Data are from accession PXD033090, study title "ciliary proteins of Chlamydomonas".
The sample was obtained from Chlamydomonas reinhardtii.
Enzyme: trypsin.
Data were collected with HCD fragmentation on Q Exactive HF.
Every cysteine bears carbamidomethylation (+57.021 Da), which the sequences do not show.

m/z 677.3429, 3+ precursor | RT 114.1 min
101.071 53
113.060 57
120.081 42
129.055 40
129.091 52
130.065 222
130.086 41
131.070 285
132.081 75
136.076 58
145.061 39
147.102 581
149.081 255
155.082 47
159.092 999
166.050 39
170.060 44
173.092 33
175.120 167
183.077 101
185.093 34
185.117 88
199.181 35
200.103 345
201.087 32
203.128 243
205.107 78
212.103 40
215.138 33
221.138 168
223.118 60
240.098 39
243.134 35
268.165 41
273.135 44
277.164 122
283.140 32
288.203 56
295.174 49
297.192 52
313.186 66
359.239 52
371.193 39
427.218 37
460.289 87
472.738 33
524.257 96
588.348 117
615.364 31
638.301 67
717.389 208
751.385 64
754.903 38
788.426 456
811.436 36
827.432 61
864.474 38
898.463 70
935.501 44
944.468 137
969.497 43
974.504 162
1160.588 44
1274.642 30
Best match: AQIEQSVNWWAEQTAIR
Assignment confidence: 0.99
Other contenders: none
Modified residues: none | Share of listed intensity explained: 46% | Bonds covered: 12 of 16 | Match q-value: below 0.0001 | Precursor neutral mass: 2029.007 Da | Order taken from the database: A1-Q2, E4-V7
Identified fragments:
* 175.120 = y1
* 288.203 = y2
* 359.239 = y3
* 460.289 = y4
* 588.348 = y5
* 717.389 = y6
* 788.426 = y7
* 974.504 = y8
* 1160.588 = y9
* 1274.642 = y10
* 200.103 = b2
* 313.186 = b3
* 183.077 = b2-17
* 295.174 = b3-18
* 155.082 = internal-TA-18
* 173.092 = internal-TA
* 201.087 = internal-AE
* 215.138 = internal-IE-28
* 243.134 = internal-IE
* 371.193 = internal-QIE
* 101.071 = imm. Q
* 159.092 = imm. W